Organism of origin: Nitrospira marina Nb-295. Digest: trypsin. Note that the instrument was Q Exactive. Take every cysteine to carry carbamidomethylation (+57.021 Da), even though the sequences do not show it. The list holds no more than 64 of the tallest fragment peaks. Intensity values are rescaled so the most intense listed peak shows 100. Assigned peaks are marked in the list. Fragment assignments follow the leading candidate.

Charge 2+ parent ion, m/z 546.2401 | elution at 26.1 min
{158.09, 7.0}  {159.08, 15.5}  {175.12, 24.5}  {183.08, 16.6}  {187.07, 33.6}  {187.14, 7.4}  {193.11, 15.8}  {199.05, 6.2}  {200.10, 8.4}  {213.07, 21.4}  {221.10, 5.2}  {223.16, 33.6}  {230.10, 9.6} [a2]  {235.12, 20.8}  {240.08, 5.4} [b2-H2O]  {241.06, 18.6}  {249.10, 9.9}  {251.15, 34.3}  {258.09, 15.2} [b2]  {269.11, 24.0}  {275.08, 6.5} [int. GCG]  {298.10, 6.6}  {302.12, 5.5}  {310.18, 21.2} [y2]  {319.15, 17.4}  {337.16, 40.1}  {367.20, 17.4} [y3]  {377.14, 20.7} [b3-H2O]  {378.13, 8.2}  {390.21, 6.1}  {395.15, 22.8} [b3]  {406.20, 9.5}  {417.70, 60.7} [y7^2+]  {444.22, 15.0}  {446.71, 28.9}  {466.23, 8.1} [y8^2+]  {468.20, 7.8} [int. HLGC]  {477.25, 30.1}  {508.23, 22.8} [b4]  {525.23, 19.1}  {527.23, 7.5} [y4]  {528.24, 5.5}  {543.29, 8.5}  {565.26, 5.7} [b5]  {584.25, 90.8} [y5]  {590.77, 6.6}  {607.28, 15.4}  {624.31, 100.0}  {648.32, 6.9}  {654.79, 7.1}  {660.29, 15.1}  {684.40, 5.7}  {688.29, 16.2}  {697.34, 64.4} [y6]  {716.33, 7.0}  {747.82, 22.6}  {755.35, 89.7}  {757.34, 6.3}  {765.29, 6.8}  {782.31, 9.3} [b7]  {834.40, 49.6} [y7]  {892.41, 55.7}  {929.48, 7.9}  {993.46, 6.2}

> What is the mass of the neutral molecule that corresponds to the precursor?
The value is 1090.466 Da, the product of (m/z − 1.00728) and 2.

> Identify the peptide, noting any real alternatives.
CPHLGCGYK, probability 0.99

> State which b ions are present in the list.
b2, b3, b4, b5 and b7.

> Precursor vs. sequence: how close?
The theoretical m/z is 546.2417, which gives an error of -2.9 ppm.